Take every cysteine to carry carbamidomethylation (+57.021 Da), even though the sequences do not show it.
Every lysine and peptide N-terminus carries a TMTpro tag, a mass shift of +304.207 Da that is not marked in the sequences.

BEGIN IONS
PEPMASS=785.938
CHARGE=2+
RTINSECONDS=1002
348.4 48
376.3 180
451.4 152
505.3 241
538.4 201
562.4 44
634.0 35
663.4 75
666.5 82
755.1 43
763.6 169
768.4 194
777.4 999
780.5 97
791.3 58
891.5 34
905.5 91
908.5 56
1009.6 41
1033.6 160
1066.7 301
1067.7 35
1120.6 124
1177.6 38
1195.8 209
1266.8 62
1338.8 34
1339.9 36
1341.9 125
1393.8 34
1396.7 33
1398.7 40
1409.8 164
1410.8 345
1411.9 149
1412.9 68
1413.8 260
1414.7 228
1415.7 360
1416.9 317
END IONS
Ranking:
1. AEGTQNQSK (99%)
Mods: only the fixed ones
Molecular formula: C53[13C]14H113N15[15N]4O23
Intensity explained: 54%
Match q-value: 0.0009
Protein match: Ribosome-binding protein 1 (RRBP1, Q9P2E9)
Location: 202-210
Protein's organism: Homo sapiens
Peak identities: 348.4 [a1]; 376.3 [b1]; 451.4 [y1]; 505.3 [b2]; 538.4 [y2]; 562.4 [b3]; 663.4 [b4]; 666.5 [y3]; 777.4 [p-H2O^2]; 780.5 [y4]; 891.5 [y5-NH3]; 905.5 [b6]; 908.5 [y5]; 1009.6 [y6]; 1033.6 [b7]; 1066.7 [y7]; 1067.7 [y7+i]; 1120.6 [b8]; 1177.6 [y8-H2O]; 1195.8 [y8]

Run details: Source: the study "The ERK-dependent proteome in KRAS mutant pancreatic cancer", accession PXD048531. Organism of origin: Homo sapiens. Enzyme used for proteolysis: trypsin. Spectra were acquired by CID fragmentation; the instrument was Orbitrap Fusion Lumos. Fragment masses are of low resolution, good to about 0.5 m/z.